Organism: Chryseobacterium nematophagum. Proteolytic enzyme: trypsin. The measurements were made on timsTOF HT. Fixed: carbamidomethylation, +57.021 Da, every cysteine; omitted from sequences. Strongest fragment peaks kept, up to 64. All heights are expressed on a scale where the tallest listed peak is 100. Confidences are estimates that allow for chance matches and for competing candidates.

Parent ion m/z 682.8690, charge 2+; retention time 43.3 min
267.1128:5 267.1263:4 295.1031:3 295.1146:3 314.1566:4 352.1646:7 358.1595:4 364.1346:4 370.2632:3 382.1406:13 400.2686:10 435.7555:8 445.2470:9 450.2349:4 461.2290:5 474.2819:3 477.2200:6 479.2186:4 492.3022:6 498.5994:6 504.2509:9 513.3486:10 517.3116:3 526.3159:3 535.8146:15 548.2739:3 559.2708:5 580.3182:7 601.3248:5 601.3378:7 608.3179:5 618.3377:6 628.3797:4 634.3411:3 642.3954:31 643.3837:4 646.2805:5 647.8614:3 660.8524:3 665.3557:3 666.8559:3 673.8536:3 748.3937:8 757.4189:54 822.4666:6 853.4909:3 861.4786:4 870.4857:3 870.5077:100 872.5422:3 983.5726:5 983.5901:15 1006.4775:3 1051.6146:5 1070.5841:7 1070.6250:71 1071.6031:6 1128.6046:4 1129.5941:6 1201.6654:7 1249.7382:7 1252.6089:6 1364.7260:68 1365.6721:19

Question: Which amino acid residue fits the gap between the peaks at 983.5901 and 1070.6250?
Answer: The gap is 87.0349, which matches serine (S), residue mass 87.0320.

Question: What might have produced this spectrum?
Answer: YMSILDELPKR (prob. 0.99)

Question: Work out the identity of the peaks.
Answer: 267.1128 a2, 295.1146 b2, 358.1595 internal LDE, 364.1346 b3-H2O, 382.1406 b3, 400.2686 y3, 435.7555 y7^2, 445.2470 internal MSIL, 477.2200 b4-H2O, 492.3022 y8^2, 513.3486 y4, 535.8146 y9^2, 580.3182 a5, 601.3378 y10^2, 608.3179 b5, 642.3954 y5, 673.8536 precursor-H2O^2, 757.4189 y6, 853.4909 y7-NH3, 870.5077 y7, 983.5901 y8, 1070.6250 y9, 1201.6654 y10, 1364.7260 precursor

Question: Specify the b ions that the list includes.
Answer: b2, b3 and b5.

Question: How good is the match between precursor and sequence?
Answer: The deviation from the calculated m/z of 682.8658 is +4.7 ppm.